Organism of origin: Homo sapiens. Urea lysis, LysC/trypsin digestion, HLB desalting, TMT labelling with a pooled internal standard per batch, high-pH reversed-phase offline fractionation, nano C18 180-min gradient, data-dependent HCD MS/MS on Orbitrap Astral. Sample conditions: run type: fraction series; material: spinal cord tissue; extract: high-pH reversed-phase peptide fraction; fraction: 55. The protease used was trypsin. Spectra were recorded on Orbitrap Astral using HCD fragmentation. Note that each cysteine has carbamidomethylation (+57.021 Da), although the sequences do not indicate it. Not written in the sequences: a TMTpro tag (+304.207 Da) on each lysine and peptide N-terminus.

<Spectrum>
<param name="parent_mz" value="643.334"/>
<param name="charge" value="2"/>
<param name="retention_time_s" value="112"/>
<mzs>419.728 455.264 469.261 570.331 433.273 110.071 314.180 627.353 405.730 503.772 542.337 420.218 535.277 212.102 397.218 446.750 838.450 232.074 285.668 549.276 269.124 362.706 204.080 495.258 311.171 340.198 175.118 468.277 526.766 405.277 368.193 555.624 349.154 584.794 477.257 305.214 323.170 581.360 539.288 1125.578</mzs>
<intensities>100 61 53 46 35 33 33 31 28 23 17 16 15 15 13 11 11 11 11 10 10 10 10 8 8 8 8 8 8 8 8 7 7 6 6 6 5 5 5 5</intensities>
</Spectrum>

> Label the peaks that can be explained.
349.154 (y3); 433.273 (b1); 570.331 (b2); 627.353 (b3); 362.706 (b4(2+)); 838.450 (b5); 419.728 (b5(2+)); 469.261 (b6(2+)); 549.276 (b7(2+)); 584.794 (b8(2+)); 405.277 (a1); 542.337 (a2); 204.080 (CA-28 internal); 212.102 (PN internal); 232.074 (CA internal); 269.124 (GPN internal); 311.171 (PNV internal); 368.193 (GPNV internal); 110.071 (imm. H); 305.214 (tag ion)

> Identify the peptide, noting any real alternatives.
1) QHGPNVCAV (very high)

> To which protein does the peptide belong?
Transforming growth factor-beta-induced protein ig-h3 (TGFBI, Q15582), residues 43 to 51.